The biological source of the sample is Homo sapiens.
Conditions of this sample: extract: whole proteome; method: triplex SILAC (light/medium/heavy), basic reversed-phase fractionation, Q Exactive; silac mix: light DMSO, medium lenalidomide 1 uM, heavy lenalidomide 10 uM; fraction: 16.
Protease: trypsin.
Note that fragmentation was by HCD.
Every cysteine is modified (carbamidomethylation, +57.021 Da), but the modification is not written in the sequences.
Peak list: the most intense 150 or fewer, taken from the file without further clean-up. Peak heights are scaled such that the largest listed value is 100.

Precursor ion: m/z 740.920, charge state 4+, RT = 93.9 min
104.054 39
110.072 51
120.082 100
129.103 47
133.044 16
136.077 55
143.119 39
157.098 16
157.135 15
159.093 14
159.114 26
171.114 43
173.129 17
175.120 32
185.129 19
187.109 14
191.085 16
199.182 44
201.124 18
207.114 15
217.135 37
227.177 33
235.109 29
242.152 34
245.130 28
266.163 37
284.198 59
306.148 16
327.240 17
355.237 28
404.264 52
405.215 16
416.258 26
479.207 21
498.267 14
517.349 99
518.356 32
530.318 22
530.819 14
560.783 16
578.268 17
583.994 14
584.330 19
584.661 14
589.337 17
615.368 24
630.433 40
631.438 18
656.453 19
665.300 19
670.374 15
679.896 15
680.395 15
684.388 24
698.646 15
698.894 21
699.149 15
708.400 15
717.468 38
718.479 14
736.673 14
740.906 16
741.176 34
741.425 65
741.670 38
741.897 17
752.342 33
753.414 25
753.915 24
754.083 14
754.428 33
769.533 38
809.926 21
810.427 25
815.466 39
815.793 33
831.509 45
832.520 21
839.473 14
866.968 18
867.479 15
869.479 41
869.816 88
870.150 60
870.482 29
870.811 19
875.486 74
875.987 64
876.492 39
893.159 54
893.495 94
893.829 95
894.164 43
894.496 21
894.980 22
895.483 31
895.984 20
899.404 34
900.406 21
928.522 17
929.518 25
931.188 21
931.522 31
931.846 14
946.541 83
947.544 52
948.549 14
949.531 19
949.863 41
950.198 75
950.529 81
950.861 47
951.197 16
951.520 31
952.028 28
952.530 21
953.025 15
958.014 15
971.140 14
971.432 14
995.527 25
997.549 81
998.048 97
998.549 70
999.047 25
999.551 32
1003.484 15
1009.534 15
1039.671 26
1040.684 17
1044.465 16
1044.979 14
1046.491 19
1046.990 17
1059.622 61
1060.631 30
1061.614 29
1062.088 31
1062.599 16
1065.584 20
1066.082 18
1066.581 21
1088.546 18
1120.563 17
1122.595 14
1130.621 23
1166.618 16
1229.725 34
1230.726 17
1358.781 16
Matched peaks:
m/z 110.072: imm(H)
m/z 120.082: imm(F)
m/z 136.077: imm(Y)
m/z 143.119: a2
m/z 157.135: IA-CO internal
m/z 171.114: b2
m/z 173.129: SI-CO internal
m/z 175.120: y1
m/z 185.129: IA internal
m/z 199.182: LL-CO internal
m/z 201.124: SI internal
m/z 207.114: AY-CO internal
m/z 217.135: PF-CO internal
m/z 227.177: LL internal
m/z 235.109: AY internal
m/z 242.152: GIA internal
m/z 245.130: PF internal
m/z 266.163: HK internal
m/z 284.198: b3
m/z 306.148: AYA internal
m/z 327.240: a4
m/z 355.237: b4
m/z 404.264: y3
m/z 405.215: GIAY internal
m/z 416.258: y7^2+
m/z 517.349: y4
m/z 518.356: y4 isotope
m/z 530.318: y9^2+
m/z 530.819: y9^2+ isotope
m/z 578.268: PFFEG internal
m/z 583.994: y15^3+
m/z 584.330: y15^3+ isotope
m/z 584.661: y15^3+ 2nd isotope
m/z 589.337: b6
m/z 615.368: y11^2+
m/z 630.433: y5
m/z 631.438: y5 isotope
m/z 679.896: y12^2+
m/z 680.395: y12^2+ isotope
m/z 717.468: y6
m/z 736.673: precursor-NH3^4+
m/z 831.509: y7
m/z 832.520: y7 isotope
m/z 839.473: b8
m/z 866.968: y15-NH3^2+
m/z 869.479: y22^3+
m/z 869.816: y22^3+ isotope
m/z 870.150: y22^3+ 2nd isotope
m/z 870.482: y22^3+ 3rd isotope
m/z 875.486: y15^2+
m/z 875.987: y15^2+ isotope
m/z 876.492: y15^2+ 2nd isotope
m/z 893.159: y23^3+
m/z 893.495: y23^3+ isotope
m/z 893.829: y23^3+ 2nd isotope
m/z 894.164: y23^3+ 3rd isotope
m/z 894.980: b16^2+
m/z 895.483: b16^2+ isotope
m/z 895.984: b16^2+ 2nd isotope
m/z 928.522: y8-H2O
m/z 929.518: b25^3+
m/z 946.541: y8
m/z 947.544: y8 isotope
m/z 948.549: y8 2nd isotope
m/z 949.863: y25^3+
m/z 950.198: y25^3+ isotope
m/z 950.529: y25^3+ 2nd isotope
m/z 950.861: y25^3+ 3rd isotope
m/z 951.520: b17^2+
m/z 952.028: b17^2+ isotope
m/z 952.530: b17^2+ 2nd isotope
m/z 953.025: b17^2+ 3rd isotope
m/z 997.549: y17^2+
m/z 998.048: y17^2+ isotope
m/z 998.549: y17^2+ 2nd isotope
m/z 999.047: y17^2+ 3rd isotope
m/z 1059.622: y9
m/z 1060.631: y9 isotope
m/z 1065.584: b19^2+
m/z 1066.082: b19^2+ isotope
m/z 1066.581: b19^2+ 2nd isotope
m/z 1122.595: b20^2+
m/z 1229.725: y11
m/z 1230.726: y11 isotope
m/z 1358.781: y12
Peptide candidates:
1) LGIAYAIHKPFPFFEGLLDNSIITKR, very high, 99%
Modified residues: none; Molecular formula: C142H218N34O35; Bond coverage: 19 of 25; Source protein: Sp110 nuclear body protein (SP110, Q9HB58); Residues: 21-46; Organism: Homo sapiens; Residues whose order the peaks leave open: Y5-A6, I7-H8, P10-F11, P12-F14, T24-K25